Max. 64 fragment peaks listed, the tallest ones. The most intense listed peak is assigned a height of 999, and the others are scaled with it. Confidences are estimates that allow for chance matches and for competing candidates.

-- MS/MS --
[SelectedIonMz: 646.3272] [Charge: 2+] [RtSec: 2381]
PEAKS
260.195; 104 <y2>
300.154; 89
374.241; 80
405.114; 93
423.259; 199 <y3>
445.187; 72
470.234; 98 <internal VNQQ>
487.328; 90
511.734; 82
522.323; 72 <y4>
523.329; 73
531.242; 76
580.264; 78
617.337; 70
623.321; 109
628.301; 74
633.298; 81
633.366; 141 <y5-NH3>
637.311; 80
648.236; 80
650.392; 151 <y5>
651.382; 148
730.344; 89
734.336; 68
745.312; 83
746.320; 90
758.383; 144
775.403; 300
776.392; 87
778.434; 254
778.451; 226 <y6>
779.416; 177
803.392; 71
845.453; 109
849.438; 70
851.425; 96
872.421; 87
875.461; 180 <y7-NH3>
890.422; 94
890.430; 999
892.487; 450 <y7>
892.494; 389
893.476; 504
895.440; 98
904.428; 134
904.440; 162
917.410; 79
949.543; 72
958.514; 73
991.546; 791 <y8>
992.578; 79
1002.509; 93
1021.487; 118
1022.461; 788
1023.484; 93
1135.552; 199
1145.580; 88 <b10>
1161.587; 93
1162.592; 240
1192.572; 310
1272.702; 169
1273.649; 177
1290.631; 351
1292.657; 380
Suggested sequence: EGNVNQQVYLK (prob. 0.90)
PTMs: none
Chemical formula: C56H90N16O19
Explained intensity: 22%
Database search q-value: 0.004
Source protein: T9SS C-terminal target domain-containing protein (D1631_01045, A0A3M7TCE3)
Position in protein: 350-360
Species: Chryseobacterium nematophagum
Residues the ladder does not order: E1-N3

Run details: The sample was prepared from Chryseobacterium nematophagum. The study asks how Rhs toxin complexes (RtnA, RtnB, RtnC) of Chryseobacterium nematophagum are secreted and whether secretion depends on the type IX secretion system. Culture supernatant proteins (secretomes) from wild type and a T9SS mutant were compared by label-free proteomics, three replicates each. The sample: material: culture supernatant (secreted proteins); genotype: wild type; time: overnight culture; extract: TCA precipitation. The proteins were cleaved with trypsin. Note that the instrument was timsTOF HT.